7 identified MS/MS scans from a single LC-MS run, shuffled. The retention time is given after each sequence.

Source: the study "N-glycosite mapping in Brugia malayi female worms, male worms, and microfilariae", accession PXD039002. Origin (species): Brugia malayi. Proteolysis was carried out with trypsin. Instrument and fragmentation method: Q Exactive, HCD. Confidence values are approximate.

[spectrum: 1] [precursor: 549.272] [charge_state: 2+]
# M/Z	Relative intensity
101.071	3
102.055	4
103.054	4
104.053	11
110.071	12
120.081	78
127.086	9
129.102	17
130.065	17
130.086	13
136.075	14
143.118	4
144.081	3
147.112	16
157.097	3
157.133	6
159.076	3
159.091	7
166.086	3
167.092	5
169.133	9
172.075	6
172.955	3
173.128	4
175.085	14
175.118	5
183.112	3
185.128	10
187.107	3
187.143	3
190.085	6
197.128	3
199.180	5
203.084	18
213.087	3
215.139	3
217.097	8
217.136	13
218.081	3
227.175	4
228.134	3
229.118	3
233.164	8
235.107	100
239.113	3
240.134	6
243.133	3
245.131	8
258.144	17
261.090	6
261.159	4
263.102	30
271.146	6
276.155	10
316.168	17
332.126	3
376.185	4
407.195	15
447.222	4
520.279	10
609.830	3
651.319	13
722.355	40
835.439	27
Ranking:
1) DFIAMLMEK (firm)
Fragment assignments:
imm. E 102.055
imm. M 104.053
imm. F 120.081
y1-H2O 129.102
y1-NH3 130.086
y1 147.112
internal IA-CO 157.133
internal IA 185.128
internal AM 203.084
internal ML-CO 217.136
internal FI-CO 233.164
a2 235.107
internal ML 245.131
y2-H2O 258.144
internal ME 261.090
internal FI 261.159
b2 263.102
y2 276.155
internal IAM 316.168
b3 376.185
y3 407.195
b4 447.222
y4 520.279
y5 651.319
y6 722.355
y7 835.439
Retention time: 105.4 min

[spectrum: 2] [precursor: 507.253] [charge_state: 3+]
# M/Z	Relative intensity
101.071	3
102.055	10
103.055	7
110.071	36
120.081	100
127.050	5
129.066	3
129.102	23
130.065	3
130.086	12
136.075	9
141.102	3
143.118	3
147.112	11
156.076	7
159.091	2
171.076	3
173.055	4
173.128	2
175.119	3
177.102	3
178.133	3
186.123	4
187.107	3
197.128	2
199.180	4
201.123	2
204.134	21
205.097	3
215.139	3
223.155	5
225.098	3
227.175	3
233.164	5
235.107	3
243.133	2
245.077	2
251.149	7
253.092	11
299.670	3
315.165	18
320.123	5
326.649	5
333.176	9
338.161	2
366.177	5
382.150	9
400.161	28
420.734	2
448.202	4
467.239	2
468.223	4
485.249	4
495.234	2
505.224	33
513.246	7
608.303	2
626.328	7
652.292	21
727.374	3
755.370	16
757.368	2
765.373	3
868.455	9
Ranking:
1) FDHLLELFGDEGK (firm)
Fragment assignments:
imm. E 102.055
imm. H 110.071
imm. F 120.081
y1-H2O 129.102
y1-NH3 130.086
y1 147.112
internal GD 173.055
internal FG-CO 177.102
y2-H2O 186.123
y2-NH3 187.107
internal LL-CO 199.180
y2 204.134
internal FG 205.097
internal LE-CO 215.139
internal HL-CO 223.155
internal DH-CO 225.098
internal LL 227.175
a2 235.107
internal LE 243.133
internal DE 245.077
internal HL 251.149
internal DH 253.092
y3-H2O 315.165
internal FGD 320.123
y6^2 326.649
y3 333.176
internal DHL 366.177
b3-H2O 382.150
b3 400.161
y4 448.202
a4 485.249
b4-H2O 495.234
y5 505.224
b4 513.246
b5 626.328
y6 652.292
a6 727.374
b6 755.370
y7 765.373
b7 868.455
Retention time: 90.0 min

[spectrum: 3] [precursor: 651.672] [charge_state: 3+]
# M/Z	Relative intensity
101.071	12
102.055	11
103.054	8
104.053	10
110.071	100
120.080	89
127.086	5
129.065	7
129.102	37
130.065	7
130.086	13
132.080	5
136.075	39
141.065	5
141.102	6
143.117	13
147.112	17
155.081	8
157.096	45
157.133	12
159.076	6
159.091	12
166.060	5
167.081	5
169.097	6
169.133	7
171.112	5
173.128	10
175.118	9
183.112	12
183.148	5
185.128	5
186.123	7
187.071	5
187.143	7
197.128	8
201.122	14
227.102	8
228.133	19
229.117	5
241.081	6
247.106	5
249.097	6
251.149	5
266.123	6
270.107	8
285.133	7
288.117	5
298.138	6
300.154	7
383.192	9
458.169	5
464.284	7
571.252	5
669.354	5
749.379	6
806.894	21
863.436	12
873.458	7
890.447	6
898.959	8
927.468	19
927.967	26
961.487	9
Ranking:
1) VGALDATVHQAMASHFGIK (firm)
Fragment assignments:
imm. Q 101.071
imm. M 104.053
imm. H 110.071
imm. F 120.080
internal GA 129.065
a2 129.102
y1-NH3 130.086
internal AS-H2O 141.065
internal GI-CO 143.117
y1 147.112
b2 157.096
internal AL-CO 157.133
internal AS 159.076
internal GI 171.112
internal TV-CO 173.128
internal TV-H2O 183.112
internal AL 185.128
internal DA 187.071
internal TV 201.122
b3 228.133
internal LD 229.117
internal HQ 266.123
internal DAT-H2O 270.107
internal HF 285.133
internal DAT 288.117
internal ALD 300.154
y4 464.284
y14^2 749.379
y15^2 806.894
y16^2 863.436
y8 890.447
y17^2 898.959
y18^2 927.468
y18^2 13C 927.967
y9 961.487
Retention time: 137.4 min

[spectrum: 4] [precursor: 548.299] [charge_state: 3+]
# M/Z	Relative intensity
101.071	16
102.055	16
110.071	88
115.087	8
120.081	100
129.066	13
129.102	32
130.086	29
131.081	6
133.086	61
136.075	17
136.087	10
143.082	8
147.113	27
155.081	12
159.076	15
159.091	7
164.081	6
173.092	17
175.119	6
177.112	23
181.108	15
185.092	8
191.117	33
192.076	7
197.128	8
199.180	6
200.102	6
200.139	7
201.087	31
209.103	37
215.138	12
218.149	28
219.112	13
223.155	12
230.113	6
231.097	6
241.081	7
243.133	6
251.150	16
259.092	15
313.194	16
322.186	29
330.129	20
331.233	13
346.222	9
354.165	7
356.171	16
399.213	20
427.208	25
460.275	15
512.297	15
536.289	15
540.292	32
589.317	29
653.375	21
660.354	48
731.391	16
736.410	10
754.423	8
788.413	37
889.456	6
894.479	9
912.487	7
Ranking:
1) AFAHLITTGAAEELAK (firm)
Fragment assignments:
internal GA-CO 101.071
imm. E 102.055
imm. H 110.071
internal AA-CO 115.087
imm. F 120.081
internal GA 129.066
y1-H2O 129.102
y1-NH3 130.086
internal TG-CO 131.081
internal AA 143.082
y1 147.113
internal TG 159.076
internal AE-CO 173.092
internal AH-CO 181.108
a2 191.117
internal IT-H2O 197.128
internal GAA 200.102
y2-H2O 200.139
internal AE 201.087
internal AH 209.103
internal IT 215.138
y2 218.149
b2 219.112
internal HL-CO 223.155
internal TGA 230.113
internal EE-CO 231.097
internal EE-H2O 241.081
internal EL 243.133
internal HL 251.150
internal EE 259.092
internal AHL 322.186
internal AEE 330.129
y3 331.233
internal FAH 356.171
a4 399.213
b4 427.208
y4 460.275
a5 512.297
b5 540.292
y5 589.317
b6 653.375
y6 660.354
y7 731.391
b7-H2O 736.410
b7 754.423
y8 788.413
y9 889.456
b9-H2O 894.479
b9 912.487
Retention time: 110.0 min

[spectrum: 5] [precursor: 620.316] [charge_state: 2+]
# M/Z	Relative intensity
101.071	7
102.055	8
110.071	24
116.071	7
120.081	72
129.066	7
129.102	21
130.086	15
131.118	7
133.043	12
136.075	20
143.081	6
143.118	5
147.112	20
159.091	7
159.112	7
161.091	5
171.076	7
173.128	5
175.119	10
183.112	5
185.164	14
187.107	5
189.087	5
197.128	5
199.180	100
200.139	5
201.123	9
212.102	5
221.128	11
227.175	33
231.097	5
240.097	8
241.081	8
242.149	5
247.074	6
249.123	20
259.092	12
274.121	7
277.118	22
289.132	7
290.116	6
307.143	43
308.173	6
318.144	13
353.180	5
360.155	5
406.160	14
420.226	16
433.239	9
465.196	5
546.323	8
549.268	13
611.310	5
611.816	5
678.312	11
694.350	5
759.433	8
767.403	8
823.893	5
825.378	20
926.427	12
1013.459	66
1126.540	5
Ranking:
1) LLSTFEELC[Carbamidomethyl]K (firm)
Fragment assignments:
imm. E 102.055
imm. F 120.081
y1-H2O 129.102
y1-NH3 130.086
imm. C(cam) 133.043
y1 147.112
internal ST-CO 161.091
internal ST-H2O 171.076
internal LS-CO 173.128
internal LS-H2O 183.112
internal ST 189.087
a2 199.180
internal LS 201.123
internal TF-CO 221.128
b2 227.175
internal EE-CO 231.097
internal EE-H2O 241.081
internal TF 249.123
internal EE 259.092
internal LC[Carbamidomethyl] 274.121
internal FE 277.118
y2-H2O 289.132
y2-NH3 290.116
y2 307.143
internal FEE 406.160
y3 420.226
internal STFE 465.196
y4 549.268
precursor-H2O^2 611.310
precursor-H2O^2 13C 611.816
y5 678.312
y6 825.378
y7 926.427
y8 1013.459
y9 1126.540
Retention time: 70.1 min

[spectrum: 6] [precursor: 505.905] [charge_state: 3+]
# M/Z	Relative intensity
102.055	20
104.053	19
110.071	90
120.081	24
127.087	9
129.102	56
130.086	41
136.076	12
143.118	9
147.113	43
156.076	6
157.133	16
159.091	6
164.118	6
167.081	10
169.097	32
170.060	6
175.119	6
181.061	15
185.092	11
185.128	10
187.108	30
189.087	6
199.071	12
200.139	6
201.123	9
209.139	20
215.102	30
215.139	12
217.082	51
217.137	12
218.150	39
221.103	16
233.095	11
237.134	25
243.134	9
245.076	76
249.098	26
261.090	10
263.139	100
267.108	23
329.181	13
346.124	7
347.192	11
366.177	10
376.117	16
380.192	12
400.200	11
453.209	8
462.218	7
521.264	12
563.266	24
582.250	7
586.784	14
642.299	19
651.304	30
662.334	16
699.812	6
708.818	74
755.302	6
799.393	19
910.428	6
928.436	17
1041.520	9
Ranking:
1) VDEMLEHVTDEAK (firm)
Fragment assignments:
imm. E 102.055
imm. M 104.053
imm. H 110.071
y1-H2O 129.102
y1-NH3 130.086
y1 147.113
a2 187.108
internal TD-CO 189.087
internal TD-H2O 199.071
y2-H2O 200.139
y2-NH3 201.123
internal HV-CO 209.139
b2 215.102
internal LE-CO 215.139
internal TD 217.082
y2 218.150
internal EM-CO 233.095
internal HV 237.134
internal LE 243.134
internal DE 245.076
internal EH-H2O 249.098
internal EM 261.090
internal EH 267.108
y3-H2O 329.181
internal TDE 346.124
y3 347.192
internal EHV 366.177
internal DEM 376.117
internal LEH 380.192
y7^2 400.200
internal HVTD 453.209
y4 462.218
y9^2 521.264
y5 563.266
y10^2 586.784
y11-H2O^2 642.299
y11^2 651.304
y6 662.334
y12-H2O^2 699.812
y12^2 708.818
y7 799.393
y8-H2O 910.428
y8 928.436
y9 1041.520
Retention time: 52.6 min

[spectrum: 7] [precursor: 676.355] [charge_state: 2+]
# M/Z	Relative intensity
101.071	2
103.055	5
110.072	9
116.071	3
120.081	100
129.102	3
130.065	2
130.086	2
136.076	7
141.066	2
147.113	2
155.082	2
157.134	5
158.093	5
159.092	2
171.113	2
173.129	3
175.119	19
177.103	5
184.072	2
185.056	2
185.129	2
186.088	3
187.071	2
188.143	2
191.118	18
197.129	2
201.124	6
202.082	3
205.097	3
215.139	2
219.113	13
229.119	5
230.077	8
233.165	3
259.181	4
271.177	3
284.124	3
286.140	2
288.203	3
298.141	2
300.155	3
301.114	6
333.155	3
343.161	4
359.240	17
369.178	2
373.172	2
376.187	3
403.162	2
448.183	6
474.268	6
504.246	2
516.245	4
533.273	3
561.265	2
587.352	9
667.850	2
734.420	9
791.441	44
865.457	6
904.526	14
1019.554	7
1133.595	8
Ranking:
1) FANDLGFLDAIR (firm)
Fragment assignments:
imm. F 120.081
internal AI-CO 157.134
y1-NH3 158.093
internal LG 171.113
y1 175.119
internal GF-CO 177.103
internal AI 185.129
internal AN 186.088
internal DA 187.071
a2 191.118
internal DL-CO 201.124
internal ND-CO 202.082
internal GF 205.097
b2 219.113
internal DL 229.119
internal ND 230.077
y2-NH3 271.177
internal DLG 286.140
y2 288.203
internal LDA 300.155
internal AND 301.114
b3 333.155
internal NDL 343.161
y3 359.240
internal FLD 376.187
b4 448.183
y4 474.268
a5 533.273
b5 561.265
y5 587.352
y6 734.420
y7 791.441
y8 904.526
y9 1019.554
y10 1133.595
Retention time: 117.7 min